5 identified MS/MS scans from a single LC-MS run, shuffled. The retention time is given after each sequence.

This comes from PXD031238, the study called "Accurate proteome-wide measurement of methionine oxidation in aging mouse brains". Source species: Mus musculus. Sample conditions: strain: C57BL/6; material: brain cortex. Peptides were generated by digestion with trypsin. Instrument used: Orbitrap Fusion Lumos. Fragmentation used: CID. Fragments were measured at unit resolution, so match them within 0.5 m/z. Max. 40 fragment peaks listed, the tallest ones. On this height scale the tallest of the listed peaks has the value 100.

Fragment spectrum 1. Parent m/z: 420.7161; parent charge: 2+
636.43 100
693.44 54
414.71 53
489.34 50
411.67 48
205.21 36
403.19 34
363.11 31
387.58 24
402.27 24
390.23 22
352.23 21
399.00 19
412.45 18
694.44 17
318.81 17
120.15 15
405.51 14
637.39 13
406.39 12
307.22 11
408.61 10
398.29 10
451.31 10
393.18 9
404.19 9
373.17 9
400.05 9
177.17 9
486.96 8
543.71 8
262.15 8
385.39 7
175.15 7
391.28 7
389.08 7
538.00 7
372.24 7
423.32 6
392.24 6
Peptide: FGFVQDK
How sure: firm, 99%
Not ruled out: none in contention
Marked peaks: {"262.15": "y(2)", "390.23": "y(3)", "489.34": "y(4)", "636.43": "y(5)", "318.81": "y(5) 2+", "693.44": "y(6)", "205.21": "b(2)", "352.23": "b(3)", "451.31": "b(4)", "372.24": "y(3)-H2O", "177.17": "a(2)", "423.32": "a(4)", "411.67": "prec-H2O 2+", "391.28": "y(3) iso1", "637.39": "y(5) iso1"}
Retention time: 36.5 min

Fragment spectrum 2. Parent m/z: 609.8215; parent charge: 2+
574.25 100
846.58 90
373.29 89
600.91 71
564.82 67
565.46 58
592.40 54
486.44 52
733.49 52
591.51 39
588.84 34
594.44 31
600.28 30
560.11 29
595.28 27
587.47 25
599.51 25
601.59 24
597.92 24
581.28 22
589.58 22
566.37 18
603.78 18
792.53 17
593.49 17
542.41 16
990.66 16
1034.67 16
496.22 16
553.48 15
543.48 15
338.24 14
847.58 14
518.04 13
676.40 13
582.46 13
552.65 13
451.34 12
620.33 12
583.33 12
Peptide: DIEDFLLPTR
How sure: firm, 99%
Not ruled out: none in contention
Marked peaks: {"373.29": "y(3)", "486.44": "y(4)", "599.51": "y(5)", "990.66": "y(8)", "552.65": "y(9) 2+", "620.33": "b(5)", "733.49": "b(6)", "846.58": "b(7)", "600.91": "prec-H2O 2+", "847.58": "b(7) iso1"}
Retention time: 68.3 min

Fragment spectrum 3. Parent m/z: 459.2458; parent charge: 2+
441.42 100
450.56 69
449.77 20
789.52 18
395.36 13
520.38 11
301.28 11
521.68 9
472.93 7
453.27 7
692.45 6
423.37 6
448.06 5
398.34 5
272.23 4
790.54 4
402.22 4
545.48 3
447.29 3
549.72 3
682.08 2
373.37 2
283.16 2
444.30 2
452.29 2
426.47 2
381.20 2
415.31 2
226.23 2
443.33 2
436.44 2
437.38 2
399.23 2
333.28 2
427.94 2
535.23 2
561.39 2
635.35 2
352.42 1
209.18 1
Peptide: KPGDFPTR
How sure: firm, 99%
Not ruled out: none in contention
Marked peaks: {"373.37": "y(3)", "520.38": "y(4)", "692.45": "y(6)", "789.52": "y(7)", "395.36": "y(7) 2+", "283.16": "b(3)", "398.34": "b(4)", "545.48": "b(5)", "381.20": "b(4)-NH3", "450.56": "prec-H2O 2+", "399.23": "b(4) iso1", "790.54": "y(7) iso1"}
Retention time: 19.6 min

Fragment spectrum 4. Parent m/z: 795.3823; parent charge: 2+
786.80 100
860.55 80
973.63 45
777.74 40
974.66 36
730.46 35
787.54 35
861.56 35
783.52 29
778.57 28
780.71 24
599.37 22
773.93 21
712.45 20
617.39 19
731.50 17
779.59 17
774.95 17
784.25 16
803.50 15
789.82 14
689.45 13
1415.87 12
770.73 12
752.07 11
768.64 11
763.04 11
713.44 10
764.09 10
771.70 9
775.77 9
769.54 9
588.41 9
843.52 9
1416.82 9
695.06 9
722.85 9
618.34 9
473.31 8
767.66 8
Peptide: SWDEVIGNTDNAIR
How sure: firm, 99%
Not ruled out: none in contention
Marked peaks: {"473.31": "y(4)", "588.41": "y(5)", "689.45": "y(6)", "803.50": "y(7)", "860.55": "y(8)", "973.63": "y(9)", "752.07": "y(13) 2+", "617.39": "b(5)", "730.46": "b(6)", "787.54": "b(7)", "1415.87": "b(13)", "843.52": "y(8)-NH3", "599.37": "b(5)-H2O", "712.45": "b(6)-H2O", "786.80": "prec-H2O 2+", "618.34": "b(5) iso1", "713.44": "b(6)-H2O iso1", "731.50": "b(6) iso1", "861.56": "y(8) iso1", "974.66": "y(9) iso1", "1416.82": "b(13) iso1"}
Retention time: 51.8 min

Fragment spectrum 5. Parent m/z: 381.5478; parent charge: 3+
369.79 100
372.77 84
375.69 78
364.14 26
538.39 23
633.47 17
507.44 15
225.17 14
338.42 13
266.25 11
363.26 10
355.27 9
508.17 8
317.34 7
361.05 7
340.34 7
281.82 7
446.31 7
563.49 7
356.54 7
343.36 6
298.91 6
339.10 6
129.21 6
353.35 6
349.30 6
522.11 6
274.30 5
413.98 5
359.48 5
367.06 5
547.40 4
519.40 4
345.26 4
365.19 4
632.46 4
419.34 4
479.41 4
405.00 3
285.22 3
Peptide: QRPLTTEAAR
How sure: good, 95%
Not ruled out: none in contention
Marked peaks: {"317.34": "y(3)", "446.31": "y(4)", "547.40": "y(5)", "274.30": "y(5) 2+", "508.17": "y(9) 2+", "285.22": "b(2)", "349.30": "b(6) 2+", "364.14": "b(3)-H2O", "375.69": "prec-H2O 3+"}
Retention time: 16.8 min